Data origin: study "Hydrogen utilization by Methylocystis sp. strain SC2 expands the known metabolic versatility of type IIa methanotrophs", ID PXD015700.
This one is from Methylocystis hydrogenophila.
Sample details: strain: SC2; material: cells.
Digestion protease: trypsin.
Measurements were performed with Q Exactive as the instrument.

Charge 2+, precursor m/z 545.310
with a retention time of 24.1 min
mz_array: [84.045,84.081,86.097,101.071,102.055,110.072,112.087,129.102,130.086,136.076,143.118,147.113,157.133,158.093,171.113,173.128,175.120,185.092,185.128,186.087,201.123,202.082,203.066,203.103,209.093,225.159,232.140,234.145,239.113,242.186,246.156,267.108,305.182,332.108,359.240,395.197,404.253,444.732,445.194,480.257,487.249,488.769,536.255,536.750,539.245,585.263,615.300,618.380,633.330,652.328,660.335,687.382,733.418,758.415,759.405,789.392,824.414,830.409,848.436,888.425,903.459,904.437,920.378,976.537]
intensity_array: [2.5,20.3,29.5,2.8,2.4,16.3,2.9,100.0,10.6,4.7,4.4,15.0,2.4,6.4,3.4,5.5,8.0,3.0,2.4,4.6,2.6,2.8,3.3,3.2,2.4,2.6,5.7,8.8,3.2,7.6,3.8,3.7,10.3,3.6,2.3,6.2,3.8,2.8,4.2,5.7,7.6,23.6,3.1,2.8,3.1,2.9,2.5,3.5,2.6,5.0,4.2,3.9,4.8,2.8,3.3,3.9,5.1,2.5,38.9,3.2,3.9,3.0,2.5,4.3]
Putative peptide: LKDDTLVASK (prob. 0.99)
Formula: C47H84N12O17 | Calculated mass: 1088.6077 Da | Explained intensity: 61% | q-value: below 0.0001 | Order not shown by the fragments: T5-L6
Explained peaks: 129.102 is y1-H2O, 848.436 is y8, 86.097 is imm L/I, 488.769 is y9^2, 84.081 is imm K-NH3, 147.113 is y1, 130.086 is y1-NH3, 305.182 is y3, 234.145 is y2, 242.186 is b2, 480.257 is y9-NH3^2, 976.537 is y9, 445.194 is internal-DDTL, 404.253 is y4, 332.108 is internal-DDT, 618.380 is y6, 225.159 is b2-NH3